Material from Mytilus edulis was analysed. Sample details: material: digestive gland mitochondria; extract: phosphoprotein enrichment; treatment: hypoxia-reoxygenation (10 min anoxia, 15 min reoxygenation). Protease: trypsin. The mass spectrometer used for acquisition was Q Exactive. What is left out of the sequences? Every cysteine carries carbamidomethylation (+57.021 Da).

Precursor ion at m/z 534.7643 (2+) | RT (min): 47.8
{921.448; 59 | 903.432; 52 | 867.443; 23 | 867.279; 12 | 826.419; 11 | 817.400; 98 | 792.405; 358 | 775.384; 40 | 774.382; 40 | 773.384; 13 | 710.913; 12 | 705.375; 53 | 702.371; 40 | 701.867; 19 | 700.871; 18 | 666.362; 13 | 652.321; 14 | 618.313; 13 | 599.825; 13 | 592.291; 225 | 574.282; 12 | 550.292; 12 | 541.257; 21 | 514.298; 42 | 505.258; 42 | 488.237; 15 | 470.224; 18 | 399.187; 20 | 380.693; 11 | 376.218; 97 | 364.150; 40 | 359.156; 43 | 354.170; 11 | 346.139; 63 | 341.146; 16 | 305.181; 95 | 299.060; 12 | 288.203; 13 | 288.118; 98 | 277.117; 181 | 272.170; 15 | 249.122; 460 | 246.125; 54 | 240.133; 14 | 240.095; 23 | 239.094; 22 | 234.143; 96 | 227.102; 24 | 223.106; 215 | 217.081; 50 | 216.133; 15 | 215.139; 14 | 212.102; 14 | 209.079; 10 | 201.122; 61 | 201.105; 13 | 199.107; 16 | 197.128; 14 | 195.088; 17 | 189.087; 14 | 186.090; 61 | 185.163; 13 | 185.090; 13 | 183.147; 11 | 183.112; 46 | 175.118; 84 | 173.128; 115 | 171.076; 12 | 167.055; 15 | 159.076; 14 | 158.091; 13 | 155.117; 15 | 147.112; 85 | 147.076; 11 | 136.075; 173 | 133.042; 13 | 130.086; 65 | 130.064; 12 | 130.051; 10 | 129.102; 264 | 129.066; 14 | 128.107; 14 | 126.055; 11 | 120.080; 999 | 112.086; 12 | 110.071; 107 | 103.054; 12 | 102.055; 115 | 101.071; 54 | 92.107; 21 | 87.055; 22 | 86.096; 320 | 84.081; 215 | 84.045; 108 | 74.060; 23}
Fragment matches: y1 +K 147.112 | y2 +S 234.143 | y3 +A 305.181 | y4 +A 376.218 | y5 +E 505.258 | y6 +S 592.291 | y7 +I 705.375 | y8 +S 792.405 | y9 +E 921.448 | b2 +FE 277.117 | b3 +S 364.150 | y1-H2O 129.102 | y1-NH3 130.086 | y2-H2O 216.133 | y5-NH3 488.237 | y6-H2O 574.282 | y8-NH3 775.384 | y9-H2O 903.432 | b3-H2O 346.139 | a2 249.122 | internal-AS 159.076 | internal-SI-CO 173.128 | internal-SI-H2O 183.112 | internal-ES-CO 189.087 | internal-SI 201.122 | internal-ES 217.081 | internal-SEA 288.118 | internal-SEAA 359.156 | imm. E-H2O 84.045 | imm. K-NH3 84.081 | imm. L/I 86.096 | imm. E 102.055 | imm. F 120.080
Assignment: FESISEAASK
Estimated confidence: almost certain, 99%
Chemical formula: C46H73N11O18; Error: +0.5 ppm; Bonds covered: 9 of 9; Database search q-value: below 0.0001; Protein: DNAH (MEDL_32794, A0A8S3SBX2); Measured neutral mass: 1067.514 Da